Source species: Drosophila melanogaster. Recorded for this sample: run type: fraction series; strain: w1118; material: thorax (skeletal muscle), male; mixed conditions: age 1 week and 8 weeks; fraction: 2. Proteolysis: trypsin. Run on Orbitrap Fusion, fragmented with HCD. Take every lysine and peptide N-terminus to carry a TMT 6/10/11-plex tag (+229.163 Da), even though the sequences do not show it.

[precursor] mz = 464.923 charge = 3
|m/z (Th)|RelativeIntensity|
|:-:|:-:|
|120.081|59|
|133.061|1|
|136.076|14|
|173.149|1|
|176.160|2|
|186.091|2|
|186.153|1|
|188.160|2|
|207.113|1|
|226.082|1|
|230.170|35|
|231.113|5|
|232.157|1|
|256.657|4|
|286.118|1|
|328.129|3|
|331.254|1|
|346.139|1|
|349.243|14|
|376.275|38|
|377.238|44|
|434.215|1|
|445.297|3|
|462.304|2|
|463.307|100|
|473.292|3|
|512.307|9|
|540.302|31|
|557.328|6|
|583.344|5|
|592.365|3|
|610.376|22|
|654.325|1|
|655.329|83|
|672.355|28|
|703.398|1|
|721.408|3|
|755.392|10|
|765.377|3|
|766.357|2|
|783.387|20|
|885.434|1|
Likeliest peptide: FYDQFSK
Probability correct: 99%
Formula: C61[13C]8H99N11[15N]2O17
Monoisotopic mass: 1391.7491 Da
Bond coverage: 6 of 6
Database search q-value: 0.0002
From protein: Heat shock protein 83 (Hsp83, P02828)
Protein's organism: Drosophila melanogaster
Order taken from the database: none
Assigned peaks: imm F 120.081, imm Y 136.076, tag ion 230.170, y2++ 232.157, a1 349.243, y1 376.275, b1 377.238, y2-H2O 445.297, y2 463.307, a2 512.307, b2 540.302, y3-H2O 592.365, y3 610.376, b3 655.329, y4-NH3 721.408, a4 755.392, b4-H2O 765.377, b4-NH3 766.357, b4 783.387